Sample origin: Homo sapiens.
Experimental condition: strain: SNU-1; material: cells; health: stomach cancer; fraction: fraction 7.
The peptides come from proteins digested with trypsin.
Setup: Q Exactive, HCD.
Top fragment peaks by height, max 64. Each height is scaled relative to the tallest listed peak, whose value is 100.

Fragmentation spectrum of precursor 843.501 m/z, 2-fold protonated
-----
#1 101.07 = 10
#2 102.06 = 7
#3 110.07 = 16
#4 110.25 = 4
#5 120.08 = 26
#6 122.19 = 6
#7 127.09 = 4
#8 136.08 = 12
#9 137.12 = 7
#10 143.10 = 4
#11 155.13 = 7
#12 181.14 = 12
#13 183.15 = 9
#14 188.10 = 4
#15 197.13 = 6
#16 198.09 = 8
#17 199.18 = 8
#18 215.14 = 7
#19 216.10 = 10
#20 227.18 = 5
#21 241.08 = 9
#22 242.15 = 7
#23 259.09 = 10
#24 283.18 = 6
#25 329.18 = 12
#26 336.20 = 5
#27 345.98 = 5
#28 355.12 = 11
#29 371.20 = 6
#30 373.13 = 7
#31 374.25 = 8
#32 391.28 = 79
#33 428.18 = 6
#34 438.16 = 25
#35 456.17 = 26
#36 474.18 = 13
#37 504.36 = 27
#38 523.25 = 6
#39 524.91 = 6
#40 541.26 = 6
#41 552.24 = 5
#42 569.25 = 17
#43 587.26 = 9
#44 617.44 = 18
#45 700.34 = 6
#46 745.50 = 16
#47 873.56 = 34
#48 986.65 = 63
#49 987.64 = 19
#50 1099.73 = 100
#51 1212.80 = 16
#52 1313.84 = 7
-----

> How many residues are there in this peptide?
Its length is 14 residues.

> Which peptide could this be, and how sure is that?
EENTIILQQLLPLR(+6.02)
Certainty: 0.99

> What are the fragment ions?
101.07,Imm-Q
102.06,a1
181.14,y1
188.10,int(NT-CO)
197.13,int(TI-H2O)
198.09,int(NT-H2O)
199.18,int(II-CO)
215.14,int(TI)
216.10,int(NT)
227.18,int(II)
241.08,b2-H2O
259.09,b2
329.18,int(NTI)
355.12,b3-H2O
373.13,b3
374.25,y3-NH3
391.28,y3
456.17,b4-H2O
474.18,b4
504.36,y4
569.25,b5-H2O
587.26,b5
617.44,y5
700.34,b6
745.50,y6
873.56,y7
986.65,y8
1099.73,y9
1212.80,y10
1313.84,y11

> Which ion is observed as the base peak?
m/z 1099.73 = y9; the last 9 residues (ILQQLLPLR), charge 1+.

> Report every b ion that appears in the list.
b2, b3, b4, b5 and b6.